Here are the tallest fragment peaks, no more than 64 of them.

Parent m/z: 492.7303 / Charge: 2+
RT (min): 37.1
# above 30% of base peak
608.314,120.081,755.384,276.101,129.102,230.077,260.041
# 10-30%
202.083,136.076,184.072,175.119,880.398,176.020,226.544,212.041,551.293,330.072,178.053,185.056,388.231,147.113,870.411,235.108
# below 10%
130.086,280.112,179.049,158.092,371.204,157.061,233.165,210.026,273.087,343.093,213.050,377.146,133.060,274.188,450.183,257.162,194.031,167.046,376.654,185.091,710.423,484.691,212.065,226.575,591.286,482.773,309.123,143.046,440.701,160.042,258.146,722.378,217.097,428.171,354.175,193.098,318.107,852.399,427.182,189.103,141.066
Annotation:
  175.119 y(1)
  274.188 y(2)
  388.231 y(3)
  551.293 y(4)
  608.314 y(5)
  755.384 y(6)
  870.411 y(7)
  230.077 b(2)
  377.146 b(3)
  158.092 y(1)-NH3
  257.162 y(2)-NH3
  371.204 y(3)-NH3
  591.286 y(5)-NH3
  852.399 y(7)-H2O
  212.065 b(2)-H2O
  213.050 b(2)-NH3
  202.083 a(2)
  120.081 imm. F
  136.076 imm. Y
What it could be:
1) NDFGYNVR | high
Formula: C43H61N13O14; Theoretical neutral mass: 983.4461 Da; Intensity explained: 48%; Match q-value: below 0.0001; Protein: Uncharacterized protein (Ferpe_1924, H9UEN0); Position in protein: 393-400; Neutral mass: 983.446 Da; Specificity: one end was not made by the enzyme; Stretches of unproven order: none

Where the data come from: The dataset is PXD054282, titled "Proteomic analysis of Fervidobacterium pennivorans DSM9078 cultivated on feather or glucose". The biological source of the sample is Fervidobacterium pennivorans DSM 9078. The sample: strain: DSM 9078; genome: CP003260. The protease used was trypsin. Measured on Orbitrap Exploris 480.